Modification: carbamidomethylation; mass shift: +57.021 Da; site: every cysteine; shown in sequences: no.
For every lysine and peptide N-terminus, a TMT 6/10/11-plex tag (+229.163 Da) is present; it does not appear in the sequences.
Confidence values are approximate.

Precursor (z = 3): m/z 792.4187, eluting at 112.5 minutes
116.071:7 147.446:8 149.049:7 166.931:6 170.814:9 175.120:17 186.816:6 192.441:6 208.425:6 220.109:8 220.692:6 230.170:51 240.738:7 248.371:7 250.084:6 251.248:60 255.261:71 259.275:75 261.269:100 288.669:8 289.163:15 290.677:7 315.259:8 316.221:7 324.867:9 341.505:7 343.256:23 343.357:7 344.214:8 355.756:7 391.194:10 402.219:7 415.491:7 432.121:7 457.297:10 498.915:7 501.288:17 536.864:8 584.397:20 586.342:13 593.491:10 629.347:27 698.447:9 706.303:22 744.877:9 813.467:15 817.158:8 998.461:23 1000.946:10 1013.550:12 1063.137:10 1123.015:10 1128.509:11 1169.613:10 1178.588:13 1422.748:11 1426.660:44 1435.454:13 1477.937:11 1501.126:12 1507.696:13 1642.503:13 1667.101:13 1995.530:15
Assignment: ILQNDEAIAKDEADTDR, probability 0.90
Formula: C94[13C]8H169N25[15N]2O37
Matched intensity: 19%
Bonds covered: 9 of 16
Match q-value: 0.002
Taxon: Mytilus galloprovincialis
Residues the ladder does not order: L2-Q3, E6-A7, I8-A9, K10-D11, E12-D14, T15-D16
Annotation: y1 = 175.120; y3 = 391.194; y6 = 706.303; y8 = 1178.588; b1 = 343.256; b3 = 584.397; b4 = 698.447; b5 = 813.467; b7 = 1013.550; a1 = 315.259; intact tag = 230.170

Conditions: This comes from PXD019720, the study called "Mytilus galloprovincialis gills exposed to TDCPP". The sample is from Mytilus galloprovincialis. Conditions of this sample: run type: fraction series; material: gills; mixed conditions: control, solvent control (acetone) and TDCPP 10 µg/L at 7 and 28 days; extract: high pH reversed-phase peptide fraction; fraction: fraction 2. Proteolysis was carried out with trypsin. The instrument in this experiment was LTQ Orbitrap Elite.